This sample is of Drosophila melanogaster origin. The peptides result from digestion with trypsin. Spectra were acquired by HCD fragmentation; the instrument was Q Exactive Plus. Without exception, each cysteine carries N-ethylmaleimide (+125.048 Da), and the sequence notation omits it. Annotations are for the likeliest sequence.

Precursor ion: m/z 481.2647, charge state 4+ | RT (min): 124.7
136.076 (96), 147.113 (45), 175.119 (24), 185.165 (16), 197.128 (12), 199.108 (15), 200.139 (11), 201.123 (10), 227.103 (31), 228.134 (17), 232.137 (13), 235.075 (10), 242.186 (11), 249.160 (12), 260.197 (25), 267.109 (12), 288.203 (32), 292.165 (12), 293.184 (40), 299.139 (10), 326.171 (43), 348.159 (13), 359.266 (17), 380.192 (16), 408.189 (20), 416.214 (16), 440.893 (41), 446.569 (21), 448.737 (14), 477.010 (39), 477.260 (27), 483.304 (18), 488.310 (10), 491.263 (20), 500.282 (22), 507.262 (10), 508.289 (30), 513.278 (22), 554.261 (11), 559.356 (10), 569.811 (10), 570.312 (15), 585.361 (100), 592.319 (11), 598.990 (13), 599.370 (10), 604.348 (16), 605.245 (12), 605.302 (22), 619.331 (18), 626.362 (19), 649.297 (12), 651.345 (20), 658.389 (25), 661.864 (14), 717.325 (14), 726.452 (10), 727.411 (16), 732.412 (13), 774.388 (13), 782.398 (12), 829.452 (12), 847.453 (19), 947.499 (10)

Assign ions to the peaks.
- y1, 147.11
- y2, 260.20
- y3, 359.27
- y4, 488.31
- y5, 585.36
- y5++, 293.18
- y7, 847.45
- y9++, 569.81
- y10++, 651.35
- b2, 242.19
- b4, 508.29
- b7, 947.50
- b10+++, 446.57
- b12++, 782.40
- y7-H2O, 829.45
- b4-NH3, 491.26
- b5-NH3, 604.35
- precursor-NH3++++, 477.01
- int PE-CO, 199.11
- int PE, 227.10
- int EH, 267.11
- int YK, 292.17
- int PEV, 326.17
- int IEH, 380.19
- int YKFD, 554.26
- imm(Y), 136.08
- precursor-NH3++++ isotope, 477.26

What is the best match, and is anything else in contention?
KIEHLYYKFDPEVLK
Assignment confidence: 0.99
Other contenders: none found

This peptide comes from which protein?
Eukaryotic translation initiation factor 3 subunit C (eIF3c, A1ZAX1), residues 483 to 497.

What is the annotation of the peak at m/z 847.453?
That peak, m/z 847.453, is y7: the last 7 residues (FDPEVLK), charge 1+.

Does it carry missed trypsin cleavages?
n = 2; after K1 and K8.

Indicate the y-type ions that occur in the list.
y1, y2, y3, y4, y5, y7, y9 and y10.